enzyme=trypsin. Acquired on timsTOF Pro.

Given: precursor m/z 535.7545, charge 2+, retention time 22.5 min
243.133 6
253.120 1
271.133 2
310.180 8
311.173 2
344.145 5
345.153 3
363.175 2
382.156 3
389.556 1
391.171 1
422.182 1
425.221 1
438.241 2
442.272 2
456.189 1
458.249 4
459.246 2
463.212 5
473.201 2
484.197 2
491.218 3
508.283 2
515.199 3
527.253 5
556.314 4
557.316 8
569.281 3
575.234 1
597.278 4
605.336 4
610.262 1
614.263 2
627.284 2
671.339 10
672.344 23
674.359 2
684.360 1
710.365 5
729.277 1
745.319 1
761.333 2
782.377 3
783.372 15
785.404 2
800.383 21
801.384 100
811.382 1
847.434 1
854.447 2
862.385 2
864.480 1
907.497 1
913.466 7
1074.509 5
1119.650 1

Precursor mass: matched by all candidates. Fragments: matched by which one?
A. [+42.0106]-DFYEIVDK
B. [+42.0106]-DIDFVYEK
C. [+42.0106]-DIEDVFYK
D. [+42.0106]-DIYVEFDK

Option C, [+42.0106]-DIEDVFYK.

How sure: 85%
Labelled peaks: 310.180 (y2), 556.314 (y4), 671.339 (y5), 800.383 (y6), 913.466 (y7), 271.133 (b2), 515.199 (b4), 614.263 (b5), 761.333 (b6), 782.377 (y6-H2O), 253.120 (b2-H2O), 382.156 (b3-H2O), 243.133 (a2), 344.145 (internal EDV)